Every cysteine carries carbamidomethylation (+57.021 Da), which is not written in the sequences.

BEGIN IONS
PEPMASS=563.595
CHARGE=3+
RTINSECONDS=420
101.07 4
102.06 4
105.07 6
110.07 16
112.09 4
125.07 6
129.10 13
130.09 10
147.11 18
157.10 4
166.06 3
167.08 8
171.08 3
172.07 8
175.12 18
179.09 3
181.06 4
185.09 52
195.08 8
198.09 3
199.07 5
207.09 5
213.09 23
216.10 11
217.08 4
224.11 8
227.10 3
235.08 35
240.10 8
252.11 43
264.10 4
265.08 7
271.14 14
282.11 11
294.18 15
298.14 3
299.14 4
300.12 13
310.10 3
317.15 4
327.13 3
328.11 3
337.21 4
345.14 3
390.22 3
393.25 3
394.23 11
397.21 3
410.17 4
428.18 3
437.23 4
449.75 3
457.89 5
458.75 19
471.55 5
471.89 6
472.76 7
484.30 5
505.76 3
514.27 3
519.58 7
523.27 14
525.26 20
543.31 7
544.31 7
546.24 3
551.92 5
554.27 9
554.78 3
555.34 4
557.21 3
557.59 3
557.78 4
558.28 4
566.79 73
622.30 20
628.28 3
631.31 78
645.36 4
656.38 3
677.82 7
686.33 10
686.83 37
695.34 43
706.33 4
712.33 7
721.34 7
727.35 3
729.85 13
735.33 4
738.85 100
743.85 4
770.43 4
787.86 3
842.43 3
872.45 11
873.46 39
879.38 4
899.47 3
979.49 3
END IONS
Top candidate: DPSQESEENTAAVRR
Confidence in the match: fairly confident, 90%
Mods: none
Molecular formula: C66H109N23O29
Explained intensity: 59%
Bonds covered: 10 of 14
Source protein: Na(+)/dicarboxylate cotransporter 3 (SLC13A3, Q8WWT9)
Protein's organism: Homo sapiens
Fragment annotation: 101.07 imm(Q), 102.06 imm(E), 112.09 imm(R-NH3), 175.12 y1, 185.09 a2, 195.08 b2-H2O, 198.09 SQ-H2O internal, 199.07 ES-H2O internal, 213.09 b2, 216.10 SQ internal, 217.08 ES internal, 282.11 b3-H2O, 300.12 b3, 327.13 SQE-H2O internal, 337.21 y6++, 345.14 SQE internal, 394.23 y7++, 410.17 b4-H2O, 428.18 b4, 449.75 y8-H2O++, 458.75 y8++, 484.30 y4-NH3, 514.27 y9-H2O++, 523.27 y9++, 525.26 y14+++, 557.21 b5, 557.59 p-H2O+++, 557.78 y10-H2O++, 558.28 y10-NH3++, 566.79 y10++, 622.30 y11-H2O++, 631.31 y11++, 656.38 y6-NH3, 686.33 y12-H2O++, 686.83 y12-NH3++, 695.34 y12++, 729.85 y13-H2O++, 738.85 y13++, 770.43 y7-NH3, 899.47 y8-NH3

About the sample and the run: The biological source of the sample is Homo sapiens. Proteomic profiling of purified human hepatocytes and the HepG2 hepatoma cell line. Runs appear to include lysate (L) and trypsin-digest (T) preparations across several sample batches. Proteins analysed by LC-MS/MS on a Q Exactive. Sample details: method: Q Exactive, LC-MS/MS. Enzymatic digestion was performed using trypsin. The spectra were recorded with HCD fragmentation.